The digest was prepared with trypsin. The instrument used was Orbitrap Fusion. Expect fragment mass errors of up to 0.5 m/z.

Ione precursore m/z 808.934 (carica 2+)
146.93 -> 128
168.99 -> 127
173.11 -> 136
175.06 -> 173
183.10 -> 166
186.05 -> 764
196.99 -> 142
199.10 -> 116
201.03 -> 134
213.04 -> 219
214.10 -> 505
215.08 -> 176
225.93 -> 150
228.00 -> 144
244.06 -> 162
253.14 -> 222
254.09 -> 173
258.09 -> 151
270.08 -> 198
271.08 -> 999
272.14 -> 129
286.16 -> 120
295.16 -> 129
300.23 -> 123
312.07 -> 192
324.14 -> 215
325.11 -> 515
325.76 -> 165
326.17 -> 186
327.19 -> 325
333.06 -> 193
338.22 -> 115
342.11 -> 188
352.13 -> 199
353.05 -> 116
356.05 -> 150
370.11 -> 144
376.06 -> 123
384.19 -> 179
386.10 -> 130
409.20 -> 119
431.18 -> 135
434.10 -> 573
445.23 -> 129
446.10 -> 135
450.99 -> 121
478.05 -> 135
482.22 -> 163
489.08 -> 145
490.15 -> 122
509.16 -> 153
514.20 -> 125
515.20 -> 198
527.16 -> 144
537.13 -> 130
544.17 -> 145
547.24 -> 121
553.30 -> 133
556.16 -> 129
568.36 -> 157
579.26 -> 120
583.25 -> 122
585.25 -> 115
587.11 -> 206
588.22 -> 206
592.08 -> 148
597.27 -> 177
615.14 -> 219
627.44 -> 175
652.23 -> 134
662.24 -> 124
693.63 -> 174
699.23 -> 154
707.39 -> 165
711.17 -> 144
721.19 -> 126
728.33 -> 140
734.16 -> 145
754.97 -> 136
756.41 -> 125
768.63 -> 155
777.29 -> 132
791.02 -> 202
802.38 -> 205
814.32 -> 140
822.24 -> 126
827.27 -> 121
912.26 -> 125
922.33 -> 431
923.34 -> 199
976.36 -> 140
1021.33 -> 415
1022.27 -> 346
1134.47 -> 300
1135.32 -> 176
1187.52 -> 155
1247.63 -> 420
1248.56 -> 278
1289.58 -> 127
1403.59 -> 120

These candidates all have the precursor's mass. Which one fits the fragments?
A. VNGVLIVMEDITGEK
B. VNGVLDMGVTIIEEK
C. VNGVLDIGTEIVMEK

VNGVLIVMEDITGEK, candidate A. b and y ions that find a matching peak: 14 for A, 8 for B and 9 for C.

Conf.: secure, 99%
Fragment ions:
y1 146.93
a2 186.05
b2-NH3 196.99
b2 214.10
y2-H2O 258.09
b3 271.08
y3 333.06
a4 342.11
b4-H2O 352.13
b4 370.11
y4 434.10
y5 547.24
b6-NH3 579.26
y6 662.24
y8 922.33
y8 isotope 923.34
y9 1021.33
y10 1134.47
y10 isotope 1135.32
y11 1247.63
y11 isotope 1248.56
y13 1403.59